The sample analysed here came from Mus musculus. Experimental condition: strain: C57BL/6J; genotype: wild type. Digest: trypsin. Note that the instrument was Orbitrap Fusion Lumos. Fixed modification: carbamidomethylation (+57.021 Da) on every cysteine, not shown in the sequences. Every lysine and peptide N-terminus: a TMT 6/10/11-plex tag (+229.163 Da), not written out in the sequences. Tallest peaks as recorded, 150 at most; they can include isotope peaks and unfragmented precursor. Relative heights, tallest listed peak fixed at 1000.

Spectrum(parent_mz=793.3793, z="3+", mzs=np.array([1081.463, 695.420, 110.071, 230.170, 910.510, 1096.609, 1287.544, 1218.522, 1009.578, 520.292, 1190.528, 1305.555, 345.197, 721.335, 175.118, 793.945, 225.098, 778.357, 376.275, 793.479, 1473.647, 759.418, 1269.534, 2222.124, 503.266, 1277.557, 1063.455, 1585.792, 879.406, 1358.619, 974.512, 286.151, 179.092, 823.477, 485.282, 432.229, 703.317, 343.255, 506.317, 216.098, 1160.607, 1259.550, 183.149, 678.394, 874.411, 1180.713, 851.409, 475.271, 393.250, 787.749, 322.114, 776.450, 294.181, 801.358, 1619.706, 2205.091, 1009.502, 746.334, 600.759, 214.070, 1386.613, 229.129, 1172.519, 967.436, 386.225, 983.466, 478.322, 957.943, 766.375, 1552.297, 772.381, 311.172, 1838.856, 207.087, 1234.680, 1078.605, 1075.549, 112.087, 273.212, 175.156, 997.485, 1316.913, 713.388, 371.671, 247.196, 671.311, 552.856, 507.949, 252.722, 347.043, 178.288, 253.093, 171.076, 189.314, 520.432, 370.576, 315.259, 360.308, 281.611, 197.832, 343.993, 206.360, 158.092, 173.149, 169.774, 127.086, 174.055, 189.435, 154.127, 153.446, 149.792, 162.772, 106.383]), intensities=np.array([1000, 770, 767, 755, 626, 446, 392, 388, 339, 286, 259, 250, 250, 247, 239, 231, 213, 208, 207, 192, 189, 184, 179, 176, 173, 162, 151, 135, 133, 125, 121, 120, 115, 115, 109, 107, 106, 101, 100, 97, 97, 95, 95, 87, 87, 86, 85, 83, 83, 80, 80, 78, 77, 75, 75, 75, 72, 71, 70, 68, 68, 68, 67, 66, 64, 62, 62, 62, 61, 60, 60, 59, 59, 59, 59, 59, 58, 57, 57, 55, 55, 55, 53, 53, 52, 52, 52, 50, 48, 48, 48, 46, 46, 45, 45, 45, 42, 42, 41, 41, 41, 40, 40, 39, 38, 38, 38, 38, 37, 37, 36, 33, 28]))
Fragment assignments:
  110.071 imm. H
  112.087 imm. R-NH3
  158.092 y1-NH3
  175.118 y1
  230.170 whole tag
  286.151 y2-NH3
  345.197 b1
  432.229 b2
  475.271 a3
  485.282 y4-CH4SO
  503.266 b3
  600.759 b9-H2O^2
  695.420 y6-CH4SO
  721.335 b4
  746.334 b12^2
  759.418 y6
  778.357 b5
  801.358 b13-H2O^2
  823.477 y7-CH4SO
  851.409 a6
  879.406 b6
  910.510 y8-CH4SO
  974.512 y8
  1009.578 y9-CH4SO
  1063.455 b8-H2O
  1081.463 b8
  1096.609 y10-CH4SO
  1160.607 y10
  1190.528 a9
  1218.522 b9
  1277.557 a10
  1287.544 b10-H2O
  1305.555 b10
  1386.613 b11-H2O
  1473.647 b12-H2O
  1619.706 b13
Best hit: DSAW[+31.9898]GTSDHSVSQPIM[+15.9949]VQR
Conf.: leaning
Other candidates: DSAW[+31.9898]GTSDHSVSQP[+15.9949]IMVQR [doubtful]
From protein: Pumilio homolog 1 (Pum1, Q80U78)
Position in protein: 174-192
Species: Mus musculus
Measured neutral mass: 2377.116 Da